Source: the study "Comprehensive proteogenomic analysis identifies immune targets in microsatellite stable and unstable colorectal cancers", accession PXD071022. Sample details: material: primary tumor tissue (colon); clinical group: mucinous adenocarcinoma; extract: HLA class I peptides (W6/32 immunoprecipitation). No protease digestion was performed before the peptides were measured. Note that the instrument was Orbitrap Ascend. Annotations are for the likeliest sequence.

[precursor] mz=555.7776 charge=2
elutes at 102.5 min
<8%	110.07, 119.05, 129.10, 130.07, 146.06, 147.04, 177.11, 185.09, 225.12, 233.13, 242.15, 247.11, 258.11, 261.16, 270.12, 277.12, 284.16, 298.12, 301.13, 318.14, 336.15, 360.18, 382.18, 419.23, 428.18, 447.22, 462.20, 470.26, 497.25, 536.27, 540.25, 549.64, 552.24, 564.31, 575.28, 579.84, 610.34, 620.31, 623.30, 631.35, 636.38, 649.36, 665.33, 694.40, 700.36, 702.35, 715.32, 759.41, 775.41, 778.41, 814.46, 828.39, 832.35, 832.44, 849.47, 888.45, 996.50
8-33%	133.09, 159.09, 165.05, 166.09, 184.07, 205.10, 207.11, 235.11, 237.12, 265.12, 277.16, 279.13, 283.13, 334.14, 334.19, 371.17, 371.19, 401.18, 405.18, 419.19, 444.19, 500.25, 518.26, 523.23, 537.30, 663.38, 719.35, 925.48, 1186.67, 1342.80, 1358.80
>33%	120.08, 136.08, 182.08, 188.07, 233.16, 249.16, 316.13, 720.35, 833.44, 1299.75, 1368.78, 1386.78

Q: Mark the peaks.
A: 136.08 is immonium Y, 159.09 is immonium W, 205.10 is y1, 207.11 is a2, 235.11 is b2, 316.13 is y2-H2O, 318.14 is b3-H2O, 334.14 is y2, 336.15 is b3, 371.19 is int LQE, 419.19 is b4-H2O, 444.19 is y3-H2O, 462.20 is y3, 470.26 is int VLQE, 518.26 is b5-H2O, 536.27 is b5, 575.28 is y4, 631.35 is b6-H2O, 649.36 is b6, 759.41 is b7-H2O, 775.41 is y6, 888.45 is b8-H2O

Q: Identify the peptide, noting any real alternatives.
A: AYTTVLQEW
Posterior probability: 99%
Other candidates: none found

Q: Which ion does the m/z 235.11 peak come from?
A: The m/z 235.11 peak is b2, meaning the first 2 residues (AY), charge 1+.

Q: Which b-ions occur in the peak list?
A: b2, b3, b5 and b6.

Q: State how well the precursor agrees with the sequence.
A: From the calculated m/z, 555.7769, an error of +1.2 ppm follows.

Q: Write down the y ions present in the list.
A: y1, y2, y3, y4 and y6.